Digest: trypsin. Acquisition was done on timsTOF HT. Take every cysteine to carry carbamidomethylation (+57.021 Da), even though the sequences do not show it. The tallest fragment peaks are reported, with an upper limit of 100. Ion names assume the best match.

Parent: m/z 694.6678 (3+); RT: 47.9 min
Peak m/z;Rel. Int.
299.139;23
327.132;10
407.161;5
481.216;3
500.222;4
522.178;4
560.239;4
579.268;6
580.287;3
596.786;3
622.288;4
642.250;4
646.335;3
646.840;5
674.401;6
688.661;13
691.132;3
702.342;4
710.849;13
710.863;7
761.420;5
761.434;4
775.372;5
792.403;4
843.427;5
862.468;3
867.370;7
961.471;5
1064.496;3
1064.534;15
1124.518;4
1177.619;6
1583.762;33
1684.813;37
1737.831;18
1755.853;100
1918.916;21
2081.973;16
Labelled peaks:
  1755.85 y16
  1684.81 y15
  1583.76 y14
  299.14 a2
  1918.92 y17
  1737.83 y16-H2O
  2081.97 precursor
  1064.53 y10
  710.85 y13²⁺
  688.66 precursor-H2O³⁺
  327.13 b2
  1177.62 y11
  674.40 y6
  646.84 y12²⁺+i
  761.42 y7
  702.34 y13-NH3²⁺
  481.22 b4-H2O
  646.34 y12²⁺
  862.47 y8
Peptide: YYATYENISDTSSGNKLR, confident
PTMs: none
Formula: C90H136N24O33
Explained intensity: 80%
Cleavages seen: 11 of 17
Residues the ladder does not order: S9-D10, S13-R18